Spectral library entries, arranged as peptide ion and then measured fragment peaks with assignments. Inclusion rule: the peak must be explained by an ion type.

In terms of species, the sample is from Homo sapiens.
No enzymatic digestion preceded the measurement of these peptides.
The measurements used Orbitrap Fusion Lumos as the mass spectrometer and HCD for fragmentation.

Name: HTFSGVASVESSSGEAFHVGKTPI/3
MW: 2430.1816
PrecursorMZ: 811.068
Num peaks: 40
110.071 316 Imm-H
120.081 63 Imm-F
229.155 999 y2
239.114 307 b2
258.145 53 int. VAS
330.201 118 y3
385.185 161 b8-H2O^2
386.240 56 int. VGKT
394.190 48 b8^2
434.719 88 b9-H2O^2
441.245 203 y8-NH3^2
508.246 60 b10^2
515.319 90 y5
530.236 53 b5
601.310 64 a6
611.294 93 b6-H2O
629.305 220 b6
682.332 58 b7-H2O
700.342 226 b7
751.447 97 y7
769.362 328 b8-H2O
787.375 214 b8
868.430 145 b9-H2O
886.444 131 b9
949.938 45 b19-H2O^2
969.552 58 y9
1015.489 121 b10
1051.500 59 b21^2
1084.513 165 b11-H2O
1093.019 51 b22-H2O^2
1093.518 114 b22-NH3^2
1102.521 145 b11
1155.623 113 y11
1189.541 46 b12
1242.657 75 y12
1243.654 78 y12+i
1329.678 87 y13
1416.711 122 y14
1545.755 85 y15
1680.755 87 b17
Estimated confidence: 99%